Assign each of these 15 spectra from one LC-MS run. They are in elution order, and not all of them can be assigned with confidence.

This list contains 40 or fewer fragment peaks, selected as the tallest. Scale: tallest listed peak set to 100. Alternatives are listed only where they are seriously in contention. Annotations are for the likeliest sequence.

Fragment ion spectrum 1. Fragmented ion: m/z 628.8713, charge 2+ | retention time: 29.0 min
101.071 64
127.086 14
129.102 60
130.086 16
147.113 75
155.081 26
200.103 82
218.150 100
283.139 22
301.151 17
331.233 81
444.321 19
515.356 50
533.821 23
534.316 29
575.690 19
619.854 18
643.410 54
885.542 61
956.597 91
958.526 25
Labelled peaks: 218.150 -> y2+, 956.597 -> y8+, 200.103 -> QA internal, 331.233 -> y3+, 147.113 -> y1+, 101.071 -> imm(Q), 885.542 -> y7+, 129.102 -> y1-H2O+, 643.410 -> y6+, 515.356 -> y5+, 534.316 -> y9-NH3++, 155.081 -> b2-H2O+, 283.139 -> b3-H2O+, 444.321 -> y4+, 619.854 -> precursor-H2O++, 301.151 -> b3+, 130.086 -> y1-NH3+
Peptide candidates:
  ATQAK(gg)QALLAK 99%
Modified residues: a diglycine remnant of ubiquitin on K5
Monoisotopic mass: 1255.7248 Da
Precursor error: +2.6 ppm
Bonds covered: 8 of 10

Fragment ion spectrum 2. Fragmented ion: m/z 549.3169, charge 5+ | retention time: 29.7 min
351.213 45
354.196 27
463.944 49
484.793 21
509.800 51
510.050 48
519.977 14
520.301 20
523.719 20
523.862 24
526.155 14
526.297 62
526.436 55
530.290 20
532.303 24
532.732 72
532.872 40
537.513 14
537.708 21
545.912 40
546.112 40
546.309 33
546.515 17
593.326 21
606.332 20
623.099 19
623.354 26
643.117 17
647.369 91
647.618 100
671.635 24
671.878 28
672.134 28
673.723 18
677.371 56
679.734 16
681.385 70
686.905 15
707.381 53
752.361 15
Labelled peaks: 681.385 -> y20+++, 677.371 -> y13++, 707.381 -> y7+, 463.944 -> b13+++, 351.213 -> b3+, 545.912 -> precursor-NH3^5, 546.112 -> precursor-NH3^5 13C, 546.309 -> precursor-NH3^5 13C2, 354.196 -> y7++, 593.326 -> y11++, 484.793 -> b9++, 686.905 -> b13-NH3++, 519.977 -> b15+++
Peptide candidates:
  RPPPPRPVAPPARPAPPQRPPPPSGR 60%
  something else 40%

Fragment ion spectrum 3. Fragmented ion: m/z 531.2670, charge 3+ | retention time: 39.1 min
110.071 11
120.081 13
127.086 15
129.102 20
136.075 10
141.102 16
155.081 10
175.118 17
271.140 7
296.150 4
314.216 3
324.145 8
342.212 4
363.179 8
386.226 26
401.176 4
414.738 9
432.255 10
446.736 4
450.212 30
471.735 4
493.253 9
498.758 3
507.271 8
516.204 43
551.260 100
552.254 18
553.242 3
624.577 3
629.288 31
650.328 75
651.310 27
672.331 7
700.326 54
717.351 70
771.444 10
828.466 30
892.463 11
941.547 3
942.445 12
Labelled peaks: 551.260 -> y5+, 650.328 -> y6+, 700.326 -> b6+, 516.204 -> b4+, 629.288 -> b5+, 450.212 -> y4+, 175.118 -> y1+, 892.463 -> y7+, 363.179 -> y3+, 672.331 -> a6+, 446.736 -> y7++, 401.176 -> b3+, 471.735 -> b7++, 342.212 -> K(gg)V internal, 314.216 -> K(gg)V-CO internal
Peptide candidates:
  REDDIAK(gg)VTSGMR 99%
Modified residues: a diglycine remnant of ubiquitin on K7
Monoisotopic mass: 1590.7784 Da
Precursor error: +0.5 ppm
Bonds covered: 9 of 12

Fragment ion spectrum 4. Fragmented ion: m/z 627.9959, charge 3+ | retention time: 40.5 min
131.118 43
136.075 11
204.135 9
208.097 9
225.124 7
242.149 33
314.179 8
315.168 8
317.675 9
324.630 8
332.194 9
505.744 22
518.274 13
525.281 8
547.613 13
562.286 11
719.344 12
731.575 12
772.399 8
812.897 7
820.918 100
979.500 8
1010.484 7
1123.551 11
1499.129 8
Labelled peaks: 820.918 -> y13++, 242.149 -> b2+, 547.613 -> y13+++, 518.274 -> y4+, 136.075 -> imm(Y), 204.135 -> y2+, 332.194 -> y3+, 772.399 -> y12++, 979.500 -> y8+, 315.168 -> y3-NH3+, 525.281 -> QPK(gg)G internal, 225.124 -> b2-NH3+
Peptide candidates:
  LQPK(gg)GQHYANIWQGK 90%
Modified residues: a diglycine remnant of ubiquitin on K4
Monoisotopic mass: 1880.9646 Da
Precursor error: +0.7 ppm
Bonds covered: 6 of 14

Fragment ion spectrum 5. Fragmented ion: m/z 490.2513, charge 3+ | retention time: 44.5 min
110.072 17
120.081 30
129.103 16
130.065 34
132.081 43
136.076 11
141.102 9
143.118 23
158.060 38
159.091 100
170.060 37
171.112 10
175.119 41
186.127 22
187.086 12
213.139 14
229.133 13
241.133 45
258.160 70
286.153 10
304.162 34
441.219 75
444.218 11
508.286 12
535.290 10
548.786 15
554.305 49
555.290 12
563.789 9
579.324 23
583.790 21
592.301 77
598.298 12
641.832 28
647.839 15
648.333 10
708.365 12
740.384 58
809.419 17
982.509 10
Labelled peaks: 159.091 -> imm(W), 592.301 -> y8++, 441.219 -> y3+, 258.160 -> a2+, 740.384 -> y5+, 554.305 -> y4+, 175.119 -> y1+, 304.162 -> y2+, 641.832 -> y9++, 583.790 -> y8-NH3++, 110.072 -> imm(H), 548.786 -> y7++, 444.218 -> SNK(gg) internal, 286.153 -> b2+
Peptide candidates:
  WVSNK(gg)WLHER 99%
Modified residues: a diglycine remnant of ubiquitin on K5
Monoisotopic mass: 1467.7371 Da
Precursor error: -3.4 ppm
Bonds covered: 8 of 9
Probable co-eluting peptide: GLTEAGLYR/2 at m/z 490.26, with 171.112 -> b2+, 508.286 -> y4+, 579.324 -> y5+, 708.365 -> y6+, 809.419 -> y7+

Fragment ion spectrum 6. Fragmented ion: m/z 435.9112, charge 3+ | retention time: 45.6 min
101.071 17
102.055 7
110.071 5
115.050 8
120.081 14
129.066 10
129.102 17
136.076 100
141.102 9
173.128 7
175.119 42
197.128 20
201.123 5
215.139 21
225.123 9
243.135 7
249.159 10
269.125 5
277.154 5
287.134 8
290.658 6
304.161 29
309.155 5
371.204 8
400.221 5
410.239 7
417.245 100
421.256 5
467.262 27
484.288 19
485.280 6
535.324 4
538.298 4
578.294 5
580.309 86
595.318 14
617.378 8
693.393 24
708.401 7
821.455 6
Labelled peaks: 136.076 -> imm(Y), 417.245 -> y3+, 580.309 -> y4+, 175.119 -> y1+, 304.161 -> y2+, 467.262 -> b3-H2O+, 693.393 -> y5+, 215.139 -> a2+, 484.288 -> LK(gg)Q internal, 101.071 -> imm(Q), 595.318 -> b4-H2O+, 249.159 -> LY-CO internal, 225.123 -> b2-H2O+, 371.204 -> K(gg)Q internal, 287.134 -> y2-NH3+, 102.055 -> a1+, 243.135 -> b2+, 708.401 -> b5-H2O+, 290.658 -> y4++, 821.455 -> y6+, 400.221 -> y3-NH3+, 277.154 -> LY internal
Peptide candidates:
  ELK(gg)QLYLER 99%
Modified residues: a diglycine remnant of ubiquitin on K3
Monoisotopic mass: 1304.7088 Da
Precursor error: +2.2 ppm
Bonds covered: 7 of 8

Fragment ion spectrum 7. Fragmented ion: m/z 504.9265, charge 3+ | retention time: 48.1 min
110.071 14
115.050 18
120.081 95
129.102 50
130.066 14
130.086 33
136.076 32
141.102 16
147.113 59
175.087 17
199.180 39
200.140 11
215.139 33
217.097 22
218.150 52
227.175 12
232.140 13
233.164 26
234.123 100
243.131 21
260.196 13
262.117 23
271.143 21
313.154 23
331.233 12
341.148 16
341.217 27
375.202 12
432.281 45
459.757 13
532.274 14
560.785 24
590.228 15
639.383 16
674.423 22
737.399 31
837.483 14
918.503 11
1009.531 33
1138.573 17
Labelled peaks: 234.123 -> a2+, 120.081 -> imm(F), 147.113 -> y1+, 218.150 -> y2+, 129.102 -> y1-H2O+, 432.281 -> y4+, 215.139 -> TI internal, 130.086 -> y1-NH3+, 1009.531 -> y8+, 136.076 -> imm(Y), 560.785 -> y9-H2O++, 262.117 -> b2+, 674.423 -> y5+, 243.131 -> IE internal, 1138.573 -> y9+, 837.483 -> y6+, 331.233 -> y3+, 375.202 -> b3+, 200.140 -> y2-H2O+
Peptide candidates:
  NFIEGDYK(gg)TIAK 99%
Modified residues: a diglycine remnant of ubiquitin on K8
Monoisotopic mass: 1511.7620 Da
Precursor error: -2.9 ppm
Bonds covered: 9 of 11

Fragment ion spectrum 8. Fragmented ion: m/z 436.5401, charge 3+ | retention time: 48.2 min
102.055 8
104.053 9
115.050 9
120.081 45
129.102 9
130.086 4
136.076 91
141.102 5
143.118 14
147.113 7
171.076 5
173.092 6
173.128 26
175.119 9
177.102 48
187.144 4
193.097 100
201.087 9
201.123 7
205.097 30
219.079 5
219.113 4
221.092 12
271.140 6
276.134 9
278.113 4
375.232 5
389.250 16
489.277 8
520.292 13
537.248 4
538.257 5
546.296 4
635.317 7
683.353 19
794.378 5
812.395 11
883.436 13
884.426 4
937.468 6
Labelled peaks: 193.097 -> a2+, 136.076 -> imm(Y), 177.102 -> GF-CO internal, 120.081 -> imm(F), 205.097 -> GF internal, 683.353 -> y4+, 389.250 -> y2+, 883.436 -> y6+, 520.292 -> y3+, 221.092 -> b2+, 812.395 -> y5+, 129.102 -> y1-H2O+, 276.134 -> GFA internal, 104.053 -> imm(M), 201.087 -> AE internal, 102.055 -> imm(E), 147.113 -> y1+, 173.092 -> AE-CO internal, 794.378 -> y5-H2O+, 537.248 -> YMK(gg) internal, 219.113 -> FA internal, 130.086 -> y1-NH3+, 278.113 -> b3+
Peptide candidates:
  GYGFAEYMK(gg)K 99%
Modified residues: a diglycine remnant of ubiquitin on K9
Monoisotopic mass: 1306.6016 Da
Precursor error: -2.4 ppm
Bonds covered: 8 of 9

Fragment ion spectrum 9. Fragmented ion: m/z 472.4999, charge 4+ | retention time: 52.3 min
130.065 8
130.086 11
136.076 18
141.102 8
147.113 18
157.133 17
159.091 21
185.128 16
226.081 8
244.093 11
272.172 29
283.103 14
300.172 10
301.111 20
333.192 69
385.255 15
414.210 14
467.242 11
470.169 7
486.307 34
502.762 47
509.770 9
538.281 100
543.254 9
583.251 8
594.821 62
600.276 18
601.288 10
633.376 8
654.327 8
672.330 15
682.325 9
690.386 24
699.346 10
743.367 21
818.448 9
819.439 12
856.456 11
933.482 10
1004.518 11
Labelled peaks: 538.281 -> y8++, 333.192 -> y2+, 594.821 -> y9++, 502.762 -> y7++, 272.172 -> a2+, 159.091 -> imm(W), 301.111 -> NEG internal, 600.276 -> b5+, 147.113 -> y1+, 157.133 -> LA-CO internal, 185.128 -> LA internal, 283.103 -> NEG-H2O internal, 414.210 -> b3+, 244.093 -> NE internal, 467.242 -> y6++, 1004.518 -> y7+, 130.086 -> y1-NH3+, 933.482 -> y6+, 699.346 -> b6+, 300.172 -> b2+, 682.325 -> b6-NH3+, 543.254 -> b4+, 818.448 -> y5+, 583.251 -> b5-NH3+, 226.081 -> NE-H2O internal
Peptide candidates:
  LWNEGVLAADKK(gg)DWK 60%
  LWNEGVLAADK(gg)KDWK 40%
Too few site-determining ions to place the modification firmly.

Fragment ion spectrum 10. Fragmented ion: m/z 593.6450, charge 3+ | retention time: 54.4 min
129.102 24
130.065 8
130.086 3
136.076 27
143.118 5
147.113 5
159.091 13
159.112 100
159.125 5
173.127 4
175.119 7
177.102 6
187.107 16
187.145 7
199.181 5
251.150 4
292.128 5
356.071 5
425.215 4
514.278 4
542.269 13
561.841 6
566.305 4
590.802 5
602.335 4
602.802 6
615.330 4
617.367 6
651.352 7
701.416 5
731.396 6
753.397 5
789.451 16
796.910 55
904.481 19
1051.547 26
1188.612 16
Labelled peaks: 159.112 -> a2+, 796.910 -> y13++, 1051.547 -> y8+, 904.481 -> y7+, 187.107 -> b2+, 1188.612 -> y9+, 789.451 -> y6+, 175.119 -> y1+, 651.352 -> y10++, 617.367 -> y4+, 753.397 -> y12++, 292.128 -> SGF internal, 251.150 -> LH internal
Peptide candidates:
  SVSGFLHFDTATK(gg)VR 99%
Modified residues: a diglycine remnant of ubiquitin on K13
Monoisotopic mass: 1777.9111 Da
Precursor error: +1.1 ppm
Bonds covered: 9 of 14

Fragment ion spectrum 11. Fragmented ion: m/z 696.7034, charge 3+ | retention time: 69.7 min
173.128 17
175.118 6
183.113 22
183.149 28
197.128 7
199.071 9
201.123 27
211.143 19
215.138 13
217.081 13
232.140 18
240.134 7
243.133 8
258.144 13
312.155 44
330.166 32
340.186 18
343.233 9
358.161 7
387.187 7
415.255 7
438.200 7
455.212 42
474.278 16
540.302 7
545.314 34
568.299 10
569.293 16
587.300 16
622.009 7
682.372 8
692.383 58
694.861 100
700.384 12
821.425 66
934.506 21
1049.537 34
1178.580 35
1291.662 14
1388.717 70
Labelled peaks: 694.861 -> y11++, 1388.717 -> y11+, 821.425 -> y6+, 692.383 -> y5+, 312.155 -> b3-H2O+, 455.212 -> PLED internal, 1178.580 -> y9+, 545.314 -> y4+, 1049.537 -> y8+, 330.166 -> b3+, 183.149 -> IP-CO internal, 201.123 -> b2+, 183.113 -> b2-H2O+, 934.506 -> y7+, 211.143 -> IP internal, 232.140 -> y2+, 340.186 -> PLE internal, 173.128 -> a2+, 587.300 -> b6+, 474.278 -> y3+, 569.293 -> b6-H2O+, 1291.662 -> y10+, 215.138 -> EI-CO internal, 258.144 -> ISG internal, 217.081 -> SE internal, 700.384 -> b7+, 568.299 -> PLEDI internal, 199.071 -> SE-H2O internal, 243.133 -> EI internal, 682.372 -> b7-H2O+, 387.187 -> EISG internal, 240.134 -> ISG-H2O internal, 358.161 -> LED internal, 175.118 -> y1+
Peptide candidates:
  LSEISGIPLEDIEFAK(gg)GR 99%
Modified residues: a diglycine remnant of ubiquitin on K16
Monoisotopic mass: 2087.0899 Da
Precursor error: -0.7 ppm
Bonds covered: 14 of 17

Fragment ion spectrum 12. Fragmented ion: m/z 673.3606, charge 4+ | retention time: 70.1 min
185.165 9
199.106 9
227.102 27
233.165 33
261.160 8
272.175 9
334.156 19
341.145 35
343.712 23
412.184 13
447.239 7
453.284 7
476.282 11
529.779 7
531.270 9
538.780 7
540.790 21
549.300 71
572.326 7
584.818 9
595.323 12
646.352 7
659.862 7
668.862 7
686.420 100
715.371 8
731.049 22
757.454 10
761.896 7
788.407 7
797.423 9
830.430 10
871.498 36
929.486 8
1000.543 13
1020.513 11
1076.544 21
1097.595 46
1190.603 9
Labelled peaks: 686.420 -> y5+, 549.300 -> y9++, 1097.595 -> y9+, 871.498 -> y7+, 341.145 -> PEN internal, 233.165 -> FI-CO internal, 227.102 -> PE internal, 343.712 -> y5++, 540.790 -> y9-NH3++, 1076.544 -> b9+, 334.156 -> FW internal, 412.184 -> APEN internal, 1000.543 -> y8+, 595.323 -> b10++, 476.282 -> y3+, 830.430 -> b7+, 757.454 -> y6+, 797.423 -> b13++, 584.818 -> y10++, 199.106 -> PE-CO internal, 261.160 -> FI internal, 929.486 -> b8+, 788.407 -> b13-H2O++, 529.779 -> b9-H2O++, 761.896 -> b12++, 453.284 -> PLK(gg) internal, 659.862 -> b11-H2O++, 538.780 -> b9++, 668.862 -> b11++, 447.239 -> IFW internal
Peptide candidates:
  ESKKEDLVFIFWAPENAPLK(gg)SK 98%
Modified residues: a diglycine remnant of ubiquitin on K20
Monoisotopic mass: 2689.4116 Da
Precursor error: +0.6 ppm
Bonds covered: 12 of 21

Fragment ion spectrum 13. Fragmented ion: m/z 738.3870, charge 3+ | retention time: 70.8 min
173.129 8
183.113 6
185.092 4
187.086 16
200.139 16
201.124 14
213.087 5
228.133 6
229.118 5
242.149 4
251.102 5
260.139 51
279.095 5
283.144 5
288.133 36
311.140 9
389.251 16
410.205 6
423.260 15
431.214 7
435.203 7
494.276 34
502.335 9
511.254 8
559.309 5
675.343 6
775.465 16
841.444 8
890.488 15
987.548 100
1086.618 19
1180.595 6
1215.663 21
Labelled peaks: 987.548 -> y8+, 260.139 -> a2+, 288.133 -> b2+, 494.276 -> y8++, 1215.663 -> y10+, 1086.618 -> y9+, 389.251 -> y2+, 775.465 -> y6+, 890.488 -> y7+, 201.124 -> VT internal, 311.140 -> FY internal, 502.335 -> y3+, 173.129 -> VT-CO internal, 511.254 -> FYVT internal, 435.203 -> b3+, 431.214 -> TTVE internal, 410.205 -> FYV internal, 183.113 -> VT-H2O internal, 229.118 -> VE internal, 213.087 -> PD internal, 283.144 -> FY-CO internal, 185.092 -> PD-CO internal
Peptide candidates:
  TWFYVTTVEVPDSSVLK(gg)K 95%
Modified residues: a diglycine remnant of ubiquitin on K17
Monoisotopic mass: 2212.1416 Da
Precursor error: -1.1 ppm
Bonds covered: 9 of 17

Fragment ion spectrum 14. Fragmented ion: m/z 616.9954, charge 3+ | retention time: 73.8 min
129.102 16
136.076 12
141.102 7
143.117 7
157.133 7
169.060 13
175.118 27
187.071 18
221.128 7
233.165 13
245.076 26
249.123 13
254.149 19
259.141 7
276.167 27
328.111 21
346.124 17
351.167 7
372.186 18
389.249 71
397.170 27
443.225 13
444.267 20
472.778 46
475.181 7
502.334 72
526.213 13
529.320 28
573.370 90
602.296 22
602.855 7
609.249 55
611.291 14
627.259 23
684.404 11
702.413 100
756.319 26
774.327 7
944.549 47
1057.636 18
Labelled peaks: 702.413 -> y6+, 573.370 -> y5+, 502.334 -> y4+, 389.249 -> y3+, 944.549 -> y7+, 472.778 -> y7++, 529.320 -> y8++, 397.170 -> b4-H2O+, 175.118 -> y1+, 276.167 -> y2+, 245.076 -> DE internal, 627.259 -> b6-H2O+, 328.111 -> DET-H2O internal, 372.186 -> K(gg)E internal, 187.071 -> b2+, 1057.636 -> y8+, 346.124 -> DET internal, 526.213 -> b5-H2O+, 249.123 -> TF internal, 169.060 -> b2-H2O+, 443.225 -> K(gg)EA internal, 684.404 -> y6-H2O+, 221.128 -> TF-CO internal, 602.855 -> y9++, 259.141 -> y2-NH3+, 774.327 -> b7-H2O+
Peptide candidates:
  EGIDETFIK(gg)EAILTR 99%
Modified residues: a diglycine remnant of ubiquitin on K9
Monoisotopic mass: 1847.9629 Da
Precursor error: +0.8 ppm
Bonds covered: 10 of 14

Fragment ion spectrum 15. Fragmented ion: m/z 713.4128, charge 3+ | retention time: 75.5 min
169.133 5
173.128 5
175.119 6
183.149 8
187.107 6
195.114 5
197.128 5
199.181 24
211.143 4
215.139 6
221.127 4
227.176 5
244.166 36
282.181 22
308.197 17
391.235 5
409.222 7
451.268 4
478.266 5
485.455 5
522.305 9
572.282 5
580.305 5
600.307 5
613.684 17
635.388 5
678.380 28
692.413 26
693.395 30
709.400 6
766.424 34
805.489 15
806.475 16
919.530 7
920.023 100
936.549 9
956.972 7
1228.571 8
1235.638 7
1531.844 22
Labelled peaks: 920.023 -> y16++, 244.166 -> y2+, 766.424 -> y13++, 678.380 -> y6+, 282.181 -> b3-H2O+, 1531.844 -> y13+, 308.197 -> LPP internal, 613.684 -> y16+++, 805.489 -> b8+, 183.149 -> LP-CO internal, 709.400 -> y12-NH3++, 187.107 -> b2+, 478.266 -> y4+, 391.235 -> y3+, 195.114 -> PP internal, 211.143 -> LP internal
Peptide candidates:
  VSLPPIPTVSNIK(gg)SLSFPK 90%
Modified residues: a diglycine remnant of ubiquitin on K13
Monoisotopic mass: 2137.2147 Da
Precursor error: +0.9 ppm
Bonds covered: 8 of 18

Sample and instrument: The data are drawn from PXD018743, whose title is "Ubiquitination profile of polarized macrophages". Sample: Mus musculus. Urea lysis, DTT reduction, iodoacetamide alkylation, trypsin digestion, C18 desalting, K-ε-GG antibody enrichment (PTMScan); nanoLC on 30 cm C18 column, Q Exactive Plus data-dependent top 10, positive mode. Conditions of this sample: material: macrophages; treatment: interleukin-4; extract: K-ε-GG ubiquitin remnant peptide enrichment. The protease used was trypsin. The data were collected using HCD fragmentation.